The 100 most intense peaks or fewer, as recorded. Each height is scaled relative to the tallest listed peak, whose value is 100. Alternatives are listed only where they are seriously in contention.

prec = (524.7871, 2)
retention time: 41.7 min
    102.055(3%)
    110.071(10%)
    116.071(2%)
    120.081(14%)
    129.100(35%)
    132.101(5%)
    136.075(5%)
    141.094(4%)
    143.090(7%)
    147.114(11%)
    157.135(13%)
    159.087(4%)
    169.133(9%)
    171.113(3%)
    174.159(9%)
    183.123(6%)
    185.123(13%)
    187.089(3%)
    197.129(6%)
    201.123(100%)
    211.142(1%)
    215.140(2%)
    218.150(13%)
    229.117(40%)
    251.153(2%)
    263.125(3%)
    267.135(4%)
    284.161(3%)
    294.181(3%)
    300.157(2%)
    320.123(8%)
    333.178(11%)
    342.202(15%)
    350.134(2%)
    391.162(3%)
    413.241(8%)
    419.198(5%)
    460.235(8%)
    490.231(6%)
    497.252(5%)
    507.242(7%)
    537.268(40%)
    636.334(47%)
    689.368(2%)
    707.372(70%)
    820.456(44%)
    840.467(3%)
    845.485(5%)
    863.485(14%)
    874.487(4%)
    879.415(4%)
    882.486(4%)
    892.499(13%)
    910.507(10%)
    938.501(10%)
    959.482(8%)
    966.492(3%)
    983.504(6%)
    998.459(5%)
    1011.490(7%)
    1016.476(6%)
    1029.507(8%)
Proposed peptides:
1) DIIAVGFDAK, 99%
Modified residues: none | Theoretical neutral mass: 1047.5601 Da | Precursor mass error: -0.4 ppm | Explained intensity: 59% | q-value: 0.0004 | Order not fixed by the main ion series: D1-I2, G6-F7
Fragment ions: y1+ 147.114, y2+ 218.150, y3+ 333.178, y5+ 537.268, y6+ 636.334, y7+ 707.372, y8+ 820.456, b2+ 229.117, b3+ 342.202, b4+ 413.241, y7-H2O+ 689.368, a2+ 201.123, AV internal 171.113, GFD internal 320.123, GFDA internal 391.162, imm F 120.081

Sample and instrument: Proteolysis was carried out with trypsin.